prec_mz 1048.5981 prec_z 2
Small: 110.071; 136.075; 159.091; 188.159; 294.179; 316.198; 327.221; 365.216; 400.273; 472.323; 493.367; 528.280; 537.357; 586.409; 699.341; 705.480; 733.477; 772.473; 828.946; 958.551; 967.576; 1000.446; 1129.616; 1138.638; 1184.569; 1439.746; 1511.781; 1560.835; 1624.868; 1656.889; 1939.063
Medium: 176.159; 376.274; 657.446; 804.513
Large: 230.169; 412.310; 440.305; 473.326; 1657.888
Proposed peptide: (+229.16)-PLPPVAYGNWDALPK(+229.16)
Certainty: near certain
Modified residues: a TMT 6/10/11-plex tag on the N-terminus and a TMT 6/10/11-plex tag on K15 | Formula: C95[13C]8H156N20[15N]2O24 | Calculated mass: 2095.1872 Da | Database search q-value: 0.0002 | Species: Nematostella vectensis | Order not shown by the fragments: P4-V5, G8-N9
Fragment ions: {"136.08": "imm Y", "159.09": "imm W", "230.17": "cleaved tag", "294.18": "int PPV", "327.22": "b1", "365.22": "int PPVA", "376.27": "y1", "412.31": "a2", "440.31": "b2", "473.33": "y2", "528.28": "int PPVAY", "537.36": "b3", "586.41": "y3", "657.45": "y4", "705.48": "a5", "733.48": "b5", "772.47": "y5", "804.51": "b6", "828.95": "y13^2", "958.55": "y6", "967.58": "b7", "1129.62": "y8", "1138.64": "b9", "1439.75": "b11", "1656.89": "y13"}

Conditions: The biological source of the sample is Nematostella vectensis. The sample: material: decellularized mesoglea (extracellular matrix). The proteins underwent trypsin digestion. The mass spectrometer used for acquisition was Q Exactive.